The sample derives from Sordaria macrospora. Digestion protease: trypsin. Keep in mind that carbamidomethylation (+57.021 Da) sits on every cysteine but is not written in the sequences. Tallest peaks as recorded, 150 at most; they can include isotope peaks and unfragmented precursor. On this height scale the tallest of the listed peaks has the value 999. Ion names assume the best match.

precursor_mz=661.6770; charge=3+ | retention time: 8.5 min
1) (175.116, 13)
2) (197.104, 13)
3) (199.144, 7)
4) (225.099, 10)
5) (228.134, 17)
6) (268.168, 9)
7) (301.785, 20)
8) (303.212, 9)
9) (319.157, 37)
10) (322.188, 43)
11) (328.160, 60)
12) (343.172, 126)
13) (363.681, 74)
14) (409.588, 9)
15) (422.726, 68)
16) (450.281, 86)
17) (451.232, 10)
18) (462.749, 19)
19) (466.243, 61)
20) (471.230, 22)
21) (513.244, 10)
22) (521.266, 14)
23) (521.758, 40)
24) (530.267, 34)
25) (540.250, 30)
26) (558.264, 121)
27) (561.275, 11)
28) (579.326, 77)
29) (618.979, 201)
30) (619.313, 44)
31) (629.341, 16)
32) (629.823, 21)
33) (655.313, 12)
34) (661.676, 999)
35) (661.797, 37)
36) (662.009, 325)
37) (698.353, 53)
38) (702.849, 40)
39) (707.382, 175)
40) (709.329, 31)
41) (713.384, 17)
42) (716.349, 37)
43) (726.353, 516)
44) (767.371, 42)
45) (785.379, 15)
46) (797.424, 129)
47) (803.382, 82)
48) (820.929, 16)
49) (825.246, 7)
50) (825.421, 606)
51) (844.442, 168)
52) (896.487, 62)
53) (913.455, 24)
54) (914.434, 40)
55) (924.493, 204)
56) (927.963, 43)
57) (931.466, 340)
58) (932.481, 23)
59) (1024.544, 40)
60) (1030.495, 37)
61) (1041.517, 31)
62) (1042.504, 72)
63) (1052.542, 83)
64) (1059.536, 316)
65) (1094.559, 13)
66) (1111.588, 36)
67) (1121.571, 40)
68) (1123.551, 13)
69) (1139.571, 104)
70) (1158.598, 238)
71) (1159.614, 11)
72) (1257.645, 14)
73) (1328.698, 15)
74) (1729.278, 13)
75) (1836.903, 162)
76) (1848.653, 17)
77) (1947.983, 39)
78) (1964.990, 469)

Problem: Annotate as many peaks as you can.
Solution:
m/z 303.212: y2 +RK
m/z 450.281: y3 +F
m/z 579.326: y4 +E
m/z 707.382: y5 +Q
m/z 844.442: y6 +H
m/z 422.726: y6++
m/z 931.466: y7 +S
m/z 466.243: y7++
m/z 1059.536: y8 +Q
m/z 530.267: y8++
m/z 1158.598: y9 +V
m/z 1257.645: y10 +V
m/z 629.341: y10++
m/z 1328.698: y11 +A
m/z 713.384: y12++ +P
m/z 820.929: y14++ +QS
m/z 343.172: b3 +RAD
m/z 471.230: b4 +Q
m/z 558.264: b5 +S
m/z 655.313: b6 +P
m/z 328.160: b6++
m/z 726.353: b7 +A
m/z 363.681: b7++
m/z 825.421: b8 +V
m/z 924.493: b9 +V
m/z 462.749: b9++
m/z 1052.542: b10 +Q
m/z 1139.571: b11 +S
m/z 702.849: b13++ +HQ
m/z 767.371: b14++ +E
m/z 1836.903: b16 +FR
m/z 913.455: y7-H2O
m/z 914.434: y7-NH3
m/z 1041.517: y8-H2O
m/z 1042.504: y8-NH3
m/z 521.266: y8-H2O++
m/z 521.758: y8-NH3++
m/z 540.250: b5-H2O
m/z 319.157: b6-H2O++
m/z 709.329: b7-NH3
m/z 1121.571: b11-H2O
m/z 629.823: b12-H2O++
m/z 698.353: a7
m/z 797.424: a8
m/z 896.487: a9
m/z 1111.588: a11
m/z 661.676: precursor+++
m/z 197.104: SH-CO internal
m/z 199.144: VV internal
m/z 225.099: SH internal
m/z 228.134: VQ internal
m/z 268.168: PAV internal
m/z 561.275: QEFR internal
m/z 662.009: precursor+++ isotope

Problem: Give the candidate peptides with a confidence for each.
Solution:
#1 RADQSPAVVQSHQEFRK: confident

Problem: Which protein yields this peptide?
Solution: Ankyrin repeat protein (SMACR_04900, A0A8S8ZRJ0), residues 101 to 117.

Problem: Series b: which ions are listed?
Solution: b3, b4, b5, b6, b7, b8, b9, b10, b11, b13, b14 and b16.

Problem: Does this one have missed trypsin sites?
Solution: 2: after R1 and R16.